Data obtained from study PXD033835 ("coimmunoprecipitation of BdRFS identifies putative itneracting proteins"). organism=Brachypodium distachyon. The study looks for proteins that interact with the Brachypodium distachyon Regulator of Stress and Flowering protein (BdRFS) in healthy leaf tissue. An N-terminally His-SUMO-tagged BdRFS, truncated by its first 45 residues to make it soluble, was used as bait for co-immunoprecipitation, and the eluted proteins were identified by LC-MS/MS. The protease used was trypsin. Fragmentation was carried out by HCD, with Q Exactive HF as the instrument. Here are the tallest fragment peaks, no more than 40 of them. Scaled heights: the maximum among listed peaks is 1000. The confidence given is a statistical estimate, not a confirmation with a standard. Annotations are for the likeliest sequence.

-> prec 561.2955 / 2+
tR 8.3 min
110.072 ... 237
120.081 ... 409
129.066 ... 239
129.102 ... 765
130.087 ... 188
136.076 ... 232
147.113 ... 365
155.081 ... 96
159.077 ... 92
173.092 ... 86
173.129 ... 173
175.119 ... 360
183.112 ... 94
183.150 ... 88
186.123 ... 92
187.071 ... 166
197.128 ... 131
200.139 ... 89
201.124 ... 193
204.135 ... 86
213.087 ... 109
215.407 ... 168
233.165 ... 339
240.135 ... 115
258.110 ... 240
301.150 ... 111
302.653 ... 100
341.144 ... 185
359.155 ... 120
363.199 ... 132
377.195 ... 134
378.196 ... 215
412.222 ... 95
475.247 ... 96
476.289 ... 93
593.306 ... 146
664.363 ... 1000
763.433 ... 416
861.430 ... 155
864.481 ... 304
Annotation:
y1	175.12
y3	363.20
y4	476.29
y6	664.36
y7	763.43
y8	864.48
b2	129.07
b3	258.11
b4	359.16
b4-H2O	341.14
Matches:
* AGETVTSLSTR [99%]
PTMs: none | Monoisotopic mass: 1120.5724 Da | Intensity explained: 37% | Backbone bonds with an ion: 7 of 10 | Protein match: cysteine--tRNA ligase (LOC100834139, I1H9V3) | Protein positions: 128-138 | Organism: Brachypodium distachyon | Precursor neutral mass: 1120.576 Da | Residues whose order the peaks leave open: A1-G2, T6-S7, S9-T10